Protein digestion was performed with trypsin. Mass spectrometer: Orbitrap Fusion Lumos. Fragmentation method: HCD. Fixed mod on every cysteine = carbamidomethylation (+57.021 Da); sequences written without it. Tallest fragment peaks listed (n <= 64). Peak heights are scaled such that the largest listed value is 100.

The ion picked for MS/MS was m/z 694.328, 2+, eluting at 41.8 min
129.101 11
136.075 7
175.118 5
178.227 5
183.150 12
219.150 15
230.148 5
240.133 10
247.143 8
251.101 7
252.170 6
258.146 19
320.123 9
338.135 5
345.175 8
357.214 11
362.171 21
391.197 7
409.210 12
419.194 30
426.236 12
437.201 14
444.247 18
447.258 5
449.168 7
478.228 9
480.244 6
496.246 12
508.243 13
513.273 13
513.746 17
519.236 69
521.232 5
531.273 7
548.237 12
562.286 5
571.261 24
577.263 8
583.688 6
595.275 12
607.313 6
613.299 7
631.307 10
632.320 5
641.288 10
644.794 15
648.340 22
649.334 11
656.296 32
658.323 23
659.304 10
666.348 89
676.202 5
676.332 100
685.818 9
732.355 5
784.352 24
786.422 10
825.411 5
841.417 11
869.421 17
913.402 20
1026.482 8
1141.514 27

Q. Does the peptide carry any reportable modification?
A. No reportable modification.

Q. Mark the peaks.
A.
m/z 519.236: y4
m/z 656.296: y5
m/z 1141.514: y9
m/z 784.352: y6
m/z 571.261: y9^2+
m/z 362.171: b3
m/z 913.402: y7
m/z 513.746: y8^2+
m/z 869.421: b7
m/z 644.794: y10^2+
m/z 219.150: a2
m/z 685.818: prec-NH3^2+
m/z 1026.482: y8
m/z 247.143: b2
m/z 732.355: b6
m/z 175.118: y1

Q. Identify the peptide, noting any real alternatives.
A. VFDLEQHPSCR (prob. 99%)

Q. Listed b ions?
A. b2, b3, b6 and b7.